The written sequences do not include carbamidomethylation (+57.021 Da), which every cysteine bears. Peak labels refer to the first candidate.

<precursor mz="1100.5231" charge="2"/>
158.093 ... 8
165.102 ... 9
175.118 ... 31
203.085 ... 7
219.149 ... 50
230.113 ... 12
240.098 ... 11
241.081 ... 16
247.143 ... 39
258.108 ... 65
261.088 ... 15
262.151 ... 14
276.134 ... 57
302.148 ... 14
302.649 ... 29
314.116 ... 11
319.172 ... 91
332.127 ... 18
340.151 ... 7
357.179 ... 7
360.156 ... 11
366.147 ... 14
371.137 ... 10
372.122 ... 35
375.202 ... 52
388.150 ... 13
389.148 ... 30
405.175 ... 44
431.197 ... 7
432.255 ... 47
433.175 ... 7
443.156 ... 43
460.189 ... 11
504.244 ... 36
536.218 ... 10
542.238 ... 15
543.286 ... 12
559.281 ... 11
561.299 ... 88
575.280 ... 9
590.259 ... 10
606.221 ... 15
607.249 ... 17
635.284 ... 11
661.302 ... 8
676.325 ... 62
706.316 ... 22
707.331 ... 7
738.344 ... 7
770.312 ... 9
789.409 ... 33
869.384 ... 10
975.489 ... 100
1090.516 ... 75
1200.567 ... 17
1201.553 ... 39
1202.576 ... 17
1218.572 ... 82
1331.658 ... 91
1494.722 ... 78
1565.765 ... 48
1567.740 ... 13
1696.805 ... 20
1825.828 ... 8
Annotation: 158.093 y1-NH3; 175.118 y1; 203.085 MA internal; 219.149 a2; 230.113 QE-CO internal; 240.098 QE-H2O internal; 247.143 b2; 258.108 QE internal; 261.088 EM internal; 262.151 y2; 276.134 FQ internal; 302.148 y3-NH3; 314.116 EMA-H2O internal; 319.172 y3; 332.127 EMA internal; 357.179 LQD internal; 366.147 MAY internal; 371.137 QEM-H2O internal; 375.202 b3; 389.148 QEM internal; 405.175 FQE internal; 432.255 y4; 504.244 b4; 536.218 FQEM internal; 543.286 y5-H2O; 561.299 y5; 635.284 b5; 676.325 y6; 706.316 b6; 789.409 y7; 869.384 b7; 975.489 y8; 1090.516 y9; 1200.567 y10-H2O; 1201.553 y10-NH3; 1218.572 y10; 1331.658 y11; 1494.722 y12; 1565.765 y13; 1696.805 y14; 1825.828 y15
Sequences that fit:
- VFQEMAYLQDWIDEIGSR [0.99]
Modified residues: none; Molecular formula: C99H146N24O31S; Intensity explained: 82%; Bond coverage: 16 of 17; Protein match: Spectrin beta chain (EmuJ_000849000, A0A068YF82); Position in protein: 519-536; Taxon: Echinococcus multilocularis

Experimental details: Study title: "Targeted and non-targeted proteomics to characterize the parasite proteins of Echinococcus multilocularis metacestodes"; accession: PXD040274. Sample source (organism): Echinococcus multilocularis. Experimental condition: material: metacestode vesicle tissue; method: nanoLC C18, Q Exactive, data-dependent label-free. Digestion: trypsin. Tandem mass spectra were obtained by HCD.